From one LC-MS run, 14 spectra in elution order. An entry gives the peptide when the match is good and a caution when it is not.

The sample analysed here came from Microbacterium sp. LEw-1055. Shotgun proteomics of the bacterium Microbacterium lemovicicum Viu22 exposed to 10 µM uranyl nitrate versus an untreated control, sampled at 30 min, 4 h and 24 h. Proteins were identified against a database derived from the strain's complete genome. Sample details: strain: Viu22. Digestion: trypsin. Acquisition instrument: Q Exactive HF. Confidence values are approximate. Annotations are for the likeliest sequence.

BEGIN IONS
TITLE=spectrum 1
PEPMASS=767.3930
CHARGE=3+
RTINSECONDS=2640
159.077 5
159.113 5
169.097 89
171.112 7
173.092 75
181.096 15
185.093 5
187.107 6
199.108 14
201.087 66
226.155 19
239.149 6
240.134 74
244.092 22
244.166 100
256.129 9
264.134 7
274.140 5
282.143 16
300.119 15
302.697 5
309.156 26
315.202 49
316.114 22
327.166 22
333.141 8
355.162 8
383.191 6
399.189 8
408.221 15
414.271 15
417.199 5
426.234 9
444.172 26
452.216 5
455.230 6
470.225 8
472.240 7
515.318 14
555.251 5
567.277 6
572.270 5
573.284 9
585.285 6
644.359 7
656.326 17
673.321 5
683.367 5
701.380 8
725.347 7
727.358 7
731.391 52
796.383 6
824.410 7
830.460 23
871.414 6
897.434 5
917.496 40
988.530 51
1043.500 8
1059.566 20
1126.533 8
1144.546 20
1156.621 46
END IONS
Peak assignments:
| m/z | ion |
|---|---|
| 159.077 | int AS |
| 159.113 | int SV-CO |
| 169.097 | int PA |
| 171.112 | int VA |
| 173.092 | a2 |
| 181.096 | int PT-H2O |
| 187.107 | int SV |
| 199.108 | int PT |
| 201.087 | b2 |
| 226.155 | y2-H2O |
| 240.134 | int PAA |
| 244.092 | int DQ |
| 244.166 | y2 |
| 256.129 | int TTA-H2O |
| 274.140 | int TTA |
| 315.202 | y3 |
| 316.114 | b3 |
| 327.166 | int PAAS |
| 414.271 | y4 |
| 417.199 | int VSET |
| 426.234 | int PAASV |
| 444.172 | b4 |
| 472.240 | int PTTTA |
| 515.318 | y5 |
| 572.270 | b5 |
| 573.284 | int PTTTAT |
| 644.359 | y6 |
| 731.391 | y7 |
| 830.460 | y8 |
| 871.414 | b8 |
| 917.496 | y9 |
| 988.530 | y10 |
| 1043.500 | b10 |
| 1059.566 | y11 |
| 1126.533 | b11-H2O |
| 1144.546 | b11 |
| 1156.621 | y12 |
Matches:
1) AEDQKPTTTATPAASVSETVAPK (very high, 99%)

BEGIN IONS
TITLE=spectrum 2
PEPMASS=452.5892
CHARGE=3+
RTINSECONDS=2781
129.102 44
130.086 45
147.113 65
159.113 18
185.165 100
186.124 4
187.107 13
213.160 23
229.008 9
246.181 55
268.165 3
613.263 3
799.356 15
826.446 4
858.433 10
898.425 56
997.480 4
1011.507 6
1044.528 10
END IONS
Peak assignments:
| m/z | ion |
|---|---|
| 129.102 | y1-H2O |
| 130.086 | y1-NH3 |
| 147.113 | y1 |
| 159.113 | int VS-CO |
| 185.165 | a2 |
| 187.107 | int VS |
| 213.160 | b2 |
| 246.181 | y2 |
| 858.433 | y7 |
| 1044.528 | y9 |
Matches:
1) VIVSVPREDDVK (high, 90%)

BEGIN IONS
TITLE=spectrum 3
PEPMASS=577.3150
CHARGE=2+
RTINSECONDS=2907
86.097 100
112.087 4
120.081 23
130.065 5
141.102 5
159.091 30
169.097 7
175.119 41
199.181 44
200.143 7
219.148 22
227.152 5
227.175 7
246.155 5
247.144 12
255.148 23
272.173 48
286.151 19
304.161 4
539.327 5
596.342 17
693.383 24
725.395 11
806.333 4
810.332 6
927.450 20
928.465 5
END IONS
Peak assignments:
| m/z | ion |
|---|---|
| 86.097 | imm. L/I |
| 112.087 | imm. R-NH3 |
| 141.102 | int PA-CO |
| 169.097 | int PA |
| 175.119 | y1 |
| 199.181 | a2 |
| 227.175 | b2 |
| 255.148 | y2-NH3 |
| 272.173 | y2 |
| 539.327 | y5 |
| 596.342 | y6 |
| 725.395 | y7 |
| 927.450 | y9 |
Matches:
1) LISDEGPAVPR (very high, 99%)

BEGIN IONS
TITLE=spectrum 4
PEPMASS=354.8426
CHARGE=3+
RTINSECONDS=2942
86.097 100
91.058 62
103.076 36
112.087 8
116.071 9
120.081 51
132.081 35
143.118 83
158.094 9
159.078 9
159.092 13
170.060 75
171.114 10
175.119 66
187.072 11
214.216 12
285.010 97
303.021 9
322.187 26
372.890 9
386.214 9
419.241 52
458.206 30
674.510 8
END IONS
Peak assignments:
| m/z | ion |
|---|---|
| 112.087 | imm. R-NH3 |
| 120.081 | imm. F |
| 158.094 | y1-NH3 |
| 159.092 | imm. W |
| 175.119 | y1 |
| 322.187 | y2 |
| 419.241 | y3 |
| 458.206 | b3 |
Matches:
1) WRDADPFR (very high, 99%)

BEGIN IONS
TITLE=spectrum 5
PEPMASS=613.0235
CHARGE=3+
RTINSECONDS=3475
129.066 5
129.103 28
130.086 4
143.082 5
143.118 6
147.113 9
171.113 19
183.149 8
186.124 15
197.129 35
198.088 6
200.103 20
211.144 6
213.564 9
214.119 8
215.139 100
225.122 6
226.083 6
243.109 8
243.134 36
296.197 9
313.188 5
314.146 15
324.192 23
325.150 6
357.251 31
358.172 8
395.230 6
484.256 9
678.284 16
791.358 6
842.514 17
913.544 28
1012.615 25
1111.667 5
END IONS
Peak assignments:
| m/z | ion |
|---|---|
| 129.103 | y1-H2O |
| 130.086 | y1-NH3 |
| 143.082 | int AA |
| 143.118 | int VA-CO |
| 147.113 | y1 |
| 171.113 | int VA |
| 183.149 | int PI-CO |
| 186.124 | int NV-CO |
| 200.103 | int AQ |
| 211.144 | int PI |
| 214.119 | int NV |
| 215.139 | a2 |
| 225.122 | b2-H2O |
| 243.109 | int QN |
| 243.134 | b2 |
| 313.188 | int NVV |
| 314.146 | int AQN |
| 324.192 | b3-H2O |
| 357.251 | y3 |
| 358.172 | int ANTA |
| 395.230 | b4-H2O |
| 842.514 | y8 |
| 913.544 | y9 |
| 1012.615 | y10 |
| 1111.667 | y11 |
Matches:
1) ELVAAQNVVANTAAKPIK (high, 90%)

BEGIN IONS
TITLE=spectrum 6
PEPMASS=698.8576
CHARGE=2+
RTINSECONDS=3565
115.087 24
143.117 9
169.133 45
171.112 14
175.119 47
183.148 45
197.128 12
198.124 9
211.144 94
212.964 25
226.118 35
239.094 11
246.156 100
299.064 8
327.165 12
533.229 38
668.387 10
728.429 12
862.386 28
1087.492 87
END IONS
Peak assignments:
| m/z | ion |
|---|---|
| 169.133 | int PV-CO |
| 175.119 | y1 |
| 183.148 | a2 |
| 197.128 | int PV |
| 198.124 | int PQ-CO |
| 211.144 | b2 |
| 226.118 | int PQ |
| 246.156 | y2 |
| 327.165 | int PQT |
| 533.229 | y5 |
| 862.386 | y8 |
| 1087.492 | y10 |
Matches:
1) IPVPQTLDGDDAR (very high, 99%)

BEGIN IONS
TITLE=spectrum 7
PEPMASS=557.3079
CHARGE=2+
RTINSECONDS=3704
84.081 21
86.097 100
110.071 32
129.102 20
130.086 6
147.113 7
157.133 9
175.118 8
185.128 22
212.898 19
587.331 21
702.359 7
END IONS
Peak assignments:
| m/z | ion |
|---|---|
| 86.097 | imm. L/I |
| 157.133 | a2 |
| 175.118 | y1 |
| 185.128 | b2 |
| 587.331 | y5 |
| 702.359 | y6 |
Matches:
1) IAAGVDAPLMR (high, 90%)

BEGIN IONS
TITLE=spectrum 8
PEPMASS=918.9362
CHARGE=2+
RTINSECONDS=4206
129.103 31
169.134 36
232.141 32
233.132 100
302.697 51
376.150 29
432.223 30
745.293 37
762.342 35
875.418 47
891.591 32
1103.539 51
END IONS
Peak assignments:
| m/z | ion |
|---|---|
| 232.141 | y2 |
| 233.132 | a2 |
| 376.150 | b3 |
| 432.223 | y4 |
| 762.342 | y7 |
| 875.418 | y8 |
| 1103.539 | y10 |
Matches:
1) M[Oxidation]LDGTTVEVLNTDAEGR (high, 90%)

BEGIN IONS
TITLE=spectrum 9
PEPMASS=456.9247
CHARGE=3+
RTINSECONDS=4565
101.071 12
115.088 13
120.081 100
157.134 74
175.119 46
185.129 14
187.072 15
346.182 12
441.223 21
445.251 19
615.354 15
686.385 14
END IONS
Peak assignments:
| m/z | ion |
|---|---|
| 101.071 | imm. Q |
| 157.134 | a2 |
| 175.119 | y1 |
| 185.129 | b2 |
| 187.072 | int DA |
| 346.182 | y3 |
| 445.251 | y4 |
| 615.354 | y6 |
| 686.385 | y7 |
Matches:
1) ALDAAIQAAVVGNR (high, 90%)

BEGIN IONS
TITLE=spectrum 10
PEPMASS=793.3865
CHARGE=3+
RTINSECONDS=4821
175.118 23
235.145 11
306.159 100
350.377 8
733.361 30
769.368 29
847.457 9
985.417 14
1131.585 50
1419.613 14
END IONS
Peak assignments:
| m/z | ion |
|---|---|
| 175.118 | y1 |
| 306.159 | y2 |
| 733.361 | b6 |
| 769.368 | y6 |
| 1131.585 | b10 |
| 1419.613 | y12 |
Matches:
1) YREAVNLLGDYVTDKGYDMR (high, 90%)

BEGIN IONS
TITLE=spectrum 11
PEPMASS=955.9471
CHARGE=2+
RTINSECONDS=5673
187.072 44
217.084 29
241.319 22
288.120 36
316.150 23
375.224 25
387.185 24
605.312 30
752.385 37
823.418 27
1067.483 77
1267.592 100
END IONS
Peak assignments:
| m/z | ion |
|---|---|
| 187.072 | b2 |
| 288.120 | int TDA |
| 316.150 | int DVT |
| 375.224 | y3 |
| 387.185 | b4 |
| 605.312 | y5 |
| 752.385 | y6 |
| 823.418 | y7 |
| 1067.483 | y9 |
| 1267.592 | y11 |
Matches:
1) ADVTDAASLDEAFTEVEK (high, 90%)

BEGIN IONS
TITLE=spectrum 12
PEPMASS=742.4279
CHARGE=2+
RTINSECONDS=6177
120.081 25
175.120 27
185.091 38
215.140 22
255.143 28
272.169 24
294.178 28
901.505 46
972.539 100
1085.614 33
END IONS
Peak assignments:
| m/z | ion |
|---|---|
| 175.120 | y1 |
| 185.091 | b2 |
| 255.143 | y2-NH3 |
| 272.169 | y2 |
| 901.505 | y9 |
| 972.539 | y10 |
| 1085.614 | y11 |
Matches:
1) SPLTLAASVTSALPR (high, 90%)

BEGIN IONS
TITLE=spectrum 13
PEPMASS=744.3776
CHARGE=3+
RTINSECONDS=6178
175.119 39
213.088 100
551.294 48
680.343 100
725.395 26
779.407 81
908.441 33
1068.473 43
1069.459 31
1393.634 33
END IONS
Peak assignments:
| m/z | ion |
|---|---|
| 175.119 | y1 |
| 213.088 | int PD |
| 551.294 | y4 |
| 680.343 | y5 |
| 725.395 | b9 |
| 779.407 | y6 |
| 908.441 | y7 |
| 1068.473 | y8 |
| 1393.634 | y11 |
Matches:
1) IGGGVAGNVIPDLC[Carbamidomethyl]EVEVNYR (high, 90%)

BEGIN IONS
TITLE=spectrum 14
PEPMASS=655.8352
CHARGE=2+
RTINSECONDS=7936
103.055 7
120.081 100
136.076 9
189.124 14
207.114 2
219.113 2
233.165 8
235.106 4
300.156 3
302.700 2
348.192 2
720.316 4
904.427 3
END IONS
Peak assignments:
| m/z | ion |
|---|---|
| 120.081 | imm. F |
| 136.076 | imm. Y |
| 189.124 | y2 |
| 207.114 | a2 |
| 219.113 | int AF |
| 235.106 | b2 |
| 300.156 | int DLA |
| 348.192 | b3 |
| 720.316 | b6 |
| 904.427 | b8 |
Matches:
1) YALEQDLAAFIG (moderate, 75%)
2) YALEQDLAAFLG (very low, 10%)